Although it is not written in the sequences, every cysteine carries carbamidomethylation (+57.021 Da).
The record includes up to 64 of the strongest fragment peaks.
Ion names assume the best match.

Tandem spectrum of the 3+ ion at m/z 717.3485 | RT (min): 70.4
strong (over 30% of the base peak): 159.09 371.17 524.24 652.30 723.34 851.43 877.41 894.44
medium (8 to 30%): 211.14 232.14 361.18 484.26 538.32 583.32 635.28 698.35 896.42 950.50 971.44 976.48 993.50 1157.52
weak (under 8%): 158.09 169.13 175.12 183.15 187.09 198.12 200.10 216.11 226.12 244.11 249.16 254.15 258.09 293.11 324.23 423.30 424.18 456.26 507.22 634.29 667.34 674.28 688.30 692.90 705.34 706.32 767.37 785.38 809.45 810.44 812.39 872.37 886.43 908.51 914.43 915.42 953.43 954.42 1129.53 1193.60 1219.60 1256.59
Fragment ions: y1 +R = 175.12, y2 +G = 232.14, y3 +E = 361.18, y4 +Y = 524.24, y5 +Q = 652.30, y6 +A = 723.34, y7 +K[+43.0058] = 894.44, y8 +V = 993.50, b2 +CP = 258.09, b3 +L = 371.17, b4 +L = 484.26, b5 +V = 583.32, b6 +D = 698.35, b7 +S = 785.38, b8 +E = 914.43, b9 +G = 971.44, b10 +W = 1157.52, b11 +V = 1256.59, y1-NH3 = 158.09, y4-NH3 = 507.22, y5-H2O = 634.29, y5-NH3 = 635.28, y7-NH3 = 877.41, y8-NH3 = 976.48, b7-H2O = 767.37, b9-H2O = 953.43, a4 = 456.26, a8 = 886.43, a10 = 1129.53, PL-CO internal = 183.15, AQ internal = 200.10, PL internal = 211.14, GW-CO internal = 216.11, GW internal = 244.11, YE internal = 293.11, PLL internal = 324.23, PLLV internal = 423.30, PLLVD internal = 538.32, Imm-W = 159.09
Suggested sequence: CPLLVDSEGWVK[+43.0058]AQYEGR
ID confidence: 90%
Runners-up: n/a
Error: -1.2 ppm; Share of listed intensity explained: 80%; Bond coverage: 16 of 17; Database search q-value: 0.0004; Protein: Polymeric immunoglobulin receptor (PIGR, P01833); Location: 395-412; Residues whose order the peaks leave open: C1-P2

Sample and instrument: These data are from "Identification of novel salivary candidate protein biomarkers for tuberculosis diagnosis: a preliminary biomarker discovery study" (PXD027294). Species sampled: Homo sapiens. Conditions of this sample: material: saliva. Enzyme used for proteolysis: trypsin. Fragmentation by HCD; spectra measured on Q Exactive.